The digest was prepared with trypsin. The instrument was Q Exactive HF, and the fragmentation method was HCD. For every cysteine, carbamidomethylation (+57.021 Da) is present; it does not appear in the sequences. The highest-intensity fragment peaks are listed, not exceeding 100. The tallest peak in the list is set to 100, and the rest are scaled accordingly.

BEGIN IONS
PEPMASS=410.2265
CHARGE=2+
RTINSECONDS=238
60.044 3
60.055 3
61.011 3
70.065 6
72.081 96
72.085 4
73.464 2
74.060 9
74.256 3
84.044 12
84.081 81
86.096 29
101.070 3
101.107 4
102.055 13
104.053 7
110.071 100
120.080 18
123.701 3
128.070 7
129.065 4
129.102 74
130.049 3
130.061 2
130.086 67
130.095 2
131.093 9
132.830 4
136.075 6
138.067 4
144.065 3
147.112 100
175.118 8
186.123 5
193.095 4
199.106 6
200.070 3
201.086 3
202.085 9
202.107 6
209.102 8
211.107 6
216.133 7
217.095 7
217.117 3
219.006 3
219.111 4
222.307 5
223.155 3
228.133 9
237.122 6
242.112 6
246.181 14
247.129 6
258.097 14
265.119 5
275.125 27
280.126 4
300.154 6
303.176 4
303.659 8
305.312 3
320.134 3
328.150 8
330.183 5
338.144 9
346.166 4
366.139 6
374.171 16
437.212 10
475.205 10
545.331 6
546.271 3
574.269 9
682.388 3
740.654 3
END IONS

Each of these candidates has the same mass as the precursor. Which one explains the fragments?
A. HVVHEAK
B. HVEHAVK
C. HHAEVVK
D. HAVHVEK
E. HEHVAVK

Candidate C, HHAEVVK. The number of matched b and y ions is 2 for A, 4 for B, 8 for C, 3 for D and 4 for E.

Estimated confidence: 99%
Fragment annotation:
* 110.071 = immonium H
* 147.112 = y1
* 72.081 = immonium V
* 84.081 = immonium K-NH3
* 129.102 = y1-H2O
* 130.086 = y1-NH3
* 275.125 = b2
* 246.181 = y2
* 102.055 = immonium E
* 84.044 = immonium E-H2O
* 437.212 = int. HAEV
* 475.205 = b4
* 338.144 = int. HAE
* 574.269 = b5
* 328.150 = b3-H2O
* 209.102 = int. HA
* 545.331 = y5
* 247.129 = a2
* 300.154 = int. AEV
* 101.107 = immonium K
* 346.166 = b3
* 682.388 = y6
* 320.134 = int. HAE-H2O
* 201.086 = int. AE